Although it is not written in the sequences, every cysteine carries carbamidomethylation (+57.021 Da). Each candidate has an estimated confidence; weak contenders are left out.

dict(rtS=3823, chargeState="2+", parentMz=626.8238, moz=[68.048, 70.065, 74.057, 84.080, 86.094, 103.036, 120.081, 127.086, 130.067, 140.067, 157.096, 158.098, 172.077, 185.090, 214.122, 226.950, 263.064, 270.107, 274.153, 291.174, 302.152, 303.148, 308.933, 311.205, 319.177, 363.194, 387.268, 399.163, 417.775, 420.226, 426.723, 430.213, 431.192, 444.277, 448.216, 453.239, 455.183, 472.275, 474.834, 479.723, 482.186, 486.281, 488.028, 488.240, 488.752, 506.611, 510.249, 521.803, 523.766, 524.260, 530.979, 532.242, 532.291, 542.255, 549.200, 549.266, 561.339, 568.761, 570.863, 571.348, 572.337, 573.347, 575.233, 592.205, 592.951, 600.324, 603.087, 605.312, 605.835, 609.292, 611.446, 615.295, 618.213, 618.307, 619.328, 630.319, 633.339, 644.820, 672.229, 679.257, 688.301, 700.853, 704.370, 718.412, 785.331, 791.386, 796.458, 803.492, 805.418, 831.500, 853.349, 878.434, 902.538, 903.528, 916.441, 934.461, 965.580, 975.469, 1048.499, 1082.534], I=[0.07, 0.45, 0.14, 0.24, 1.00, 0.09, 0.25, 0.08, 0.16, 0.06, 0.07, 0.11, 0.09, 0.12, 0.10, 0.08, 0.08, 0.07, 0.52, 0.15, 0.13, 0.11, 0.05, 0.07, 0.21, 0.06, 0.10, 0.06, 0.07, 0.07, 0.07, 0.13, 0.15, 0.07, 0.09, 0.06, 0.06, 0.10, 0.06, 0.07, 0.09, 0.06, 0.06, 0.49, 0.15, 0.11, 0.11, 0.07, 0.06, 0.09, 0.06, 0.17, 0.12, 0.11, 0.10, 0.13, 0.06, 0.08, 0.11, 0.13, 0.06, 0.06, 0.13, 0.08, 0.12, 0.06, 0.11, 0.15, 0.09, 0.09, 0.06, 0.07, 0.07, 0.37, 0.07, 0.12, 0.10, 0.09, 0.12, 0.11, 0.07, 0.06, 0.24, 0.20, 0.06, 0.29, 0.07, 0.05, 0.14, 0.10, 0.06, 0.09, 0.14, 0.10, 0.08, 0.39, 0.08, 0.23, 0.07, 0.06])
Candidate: K[Carbamyl]FETAMDVLR [90%]
Elemental formula: C54H89N15O17S
Calculated monoisotopic mass: 1251.6282 Da
Intensity explained: 28%
Bonds covered: 5 of 9
Protein: ATP synthase 24 kDa subunit (L484_005188, W9QC63)
Position in protein: 160-169
Fragment matches: 387.268 is y3; 633.339 is y5; 704.370 is y6; 805.418 is y7; 934.461 is y8; 319.177 is b2; 448.216 is b3; 549.266 is b4; 916.441 is y8-H2O; 302.152 is b2-NH3; 431.192 is b3-NH3; 532.242 is b4-NH3; 420.226 is a3; 618.307 is precursor-NH3++; 86.094 is imm. L/I; 120.081 is imm. F

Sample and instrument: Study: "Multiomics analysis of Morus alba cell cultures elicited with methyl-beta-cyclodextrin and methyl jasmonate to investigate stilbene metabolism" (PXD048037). The sample was prepared from Morus alba. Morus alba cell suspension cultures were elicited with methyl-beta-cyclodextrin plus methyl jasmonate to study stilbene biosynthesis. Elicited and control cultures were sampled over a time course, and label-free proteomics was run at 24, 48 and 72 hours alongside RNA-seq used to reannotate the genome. Conditions of this sample: material: suspension culture cells; extract: total protein, phenol extraction, tryptic digest. Proteins were digested with trypsin. Note that the data were acquired on 6550 iFunnel Q-TOF LC/MS with CID fragmentation.